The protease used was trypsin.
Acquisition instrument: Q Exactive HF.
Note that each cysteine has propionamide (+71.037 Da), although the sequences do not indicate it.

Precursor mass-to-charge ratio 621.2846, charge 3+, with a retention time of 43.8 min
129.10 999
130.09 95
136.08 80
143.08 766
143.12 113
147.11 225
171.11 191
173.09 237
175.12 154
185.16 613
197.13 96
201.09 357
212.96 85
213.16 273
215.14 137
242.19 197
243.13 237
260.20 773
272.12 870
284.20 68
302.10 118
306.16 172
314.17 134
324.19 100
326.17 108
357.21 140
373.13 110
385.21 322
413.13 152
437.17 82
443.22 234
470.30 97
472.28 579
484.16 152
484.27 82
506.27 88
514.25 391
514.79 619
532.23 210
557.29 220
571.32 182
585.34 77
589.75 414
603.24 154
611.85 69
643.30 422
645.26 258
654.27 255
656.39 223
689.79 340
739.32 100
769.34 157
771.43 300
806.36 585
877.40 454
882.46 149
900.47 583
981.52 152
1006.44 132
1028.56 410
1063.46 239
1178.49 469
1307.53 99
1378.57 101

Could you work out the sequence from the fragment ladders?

Precursor m/z 621.2846 at 3+ works out to 1860.832 Da neutral mass.

The y-ion series, read from the C-terminus, with a start of 19.018 (water plus a proton):
y1 175.12: +156.10 = R
y2 306.16: +131.04 = M
y3 443.22: +137.06 = H
y4 514.25: +71.03 = A
y5 643.30: +129.05 = E
y6 806.36: +163.06 = Y
y7 877.40: +71.04 = A
y8 1006.44: +129.04 = E
y9 1063.46: +57.02 = G
y10 1178.49: +115.03 = possibly D
y11 1307.53: +129.04 = E
y12 1378.57: +71.04 = A
From the last y ion up to MH+: 483.27 = a gap (residues unknown)

Stepping through the b ions from the N-terminus, beginning from a proton (1.007):
b2 143.08: +142.07 = possibly A + A
b3 272.12: +129.04 = E
b4 385.21: +113.09 = L/I
b5 484.27: +99.06 = V

So far the sequence reads {142.07}ELVAE{115.03}GEAYEAHMR, with masses in place of the unread parts. I and L are not distinguished.

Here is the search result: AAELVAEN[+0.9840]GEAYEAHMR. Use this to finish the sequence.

- AA: calculated 142.074, observed 142.07
- N[+0.9840]: calculated 115.027, observed 115.03
Its calculated mass is 1860.831 Da, and the precursor gives 1860.832.

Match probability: 99%
Annotated peaks: b3 272.12, b2 143.08, int LV-CO 185.16, y6 806.36, y10 1178.49, y7 877.40, y5 643.30, y10++ 589.75, y4 514.25, int AE 201.09, y12++ 689.79, b4 385.21, int LV 213.16, y11-H2O++ 645.26, y11++ 654.27, y9 1063.46, int AE-CO 173.09, int EL 243.13, y3 443.22, y9++ 532.23, int VA 171.11, y2 306.16, y1 175.12, a4 357.21, int EL-CO 215.14, int AEL 314.17, y8 1006.44, int EN[+0.9840]G 302.10, int VA-CO 143.12, int AEN[+0.9840]G 373.13, y12 1378.57, y13++ 739.32, y11 1307.53, b5 484.27, immonium Y 136.08, int LVA 284.20